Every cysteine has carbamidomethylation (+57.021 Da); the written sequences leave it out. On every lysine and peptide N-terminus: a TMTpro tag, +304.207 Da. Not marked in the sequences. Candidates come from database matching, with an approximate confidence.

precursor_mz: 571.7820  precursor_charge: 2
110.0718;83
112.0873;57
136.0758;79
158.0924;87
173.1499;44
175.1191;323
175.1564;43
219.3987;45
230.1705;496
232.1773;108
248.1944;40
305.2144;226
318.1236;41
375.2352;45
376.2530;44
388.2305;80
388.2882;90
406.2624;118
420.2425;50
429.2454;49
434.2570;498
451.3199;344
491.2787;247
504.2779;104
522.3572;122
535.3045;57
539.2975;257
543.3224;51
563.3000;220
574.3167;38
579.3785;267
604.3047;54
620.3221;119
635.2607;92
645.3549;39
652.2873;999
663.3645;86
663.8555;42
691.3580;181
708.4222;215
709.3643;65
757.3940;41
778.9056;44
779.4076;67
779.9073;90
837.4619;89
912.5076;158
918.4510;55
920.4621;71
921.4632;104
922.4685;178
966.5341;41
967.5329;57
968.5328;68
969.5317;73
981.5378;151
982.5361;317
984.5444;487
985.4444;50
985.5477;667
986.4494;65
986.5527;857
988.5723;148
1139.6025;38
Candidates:
1. ADPGYCR (prob. 0.85)
PTMs: only the fixed ones; Elemental formula: C42[13C]7H76N12[15N]2O15S; Theoretical neutral mass: 1141.5511 Da; Error: -1.4 ppm; Explained intensity: 22%
Matched peaks:
mz,ion
112.0873,R-NH3 immonium
136.0758,Y immonium
158.0924,y1-NH3
175.1191,y1
305.2144,intact tag
318.1236,y2-NH3
376.2530,b1
491.2787,b2
635.2607,y5-NH3
645.3549,b4
652.2873,y5

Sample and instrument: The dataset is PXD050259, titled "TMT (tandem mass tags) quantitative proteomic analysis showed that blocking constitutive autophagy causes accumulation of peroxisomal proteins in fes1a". Sample origin: Arabidopsis thaliana. Sample conditions: material: seedlings; medium: MS solid medium. The proteins underwent trypsin digestion. Run on Q Exactive HF, fragmented with HCD.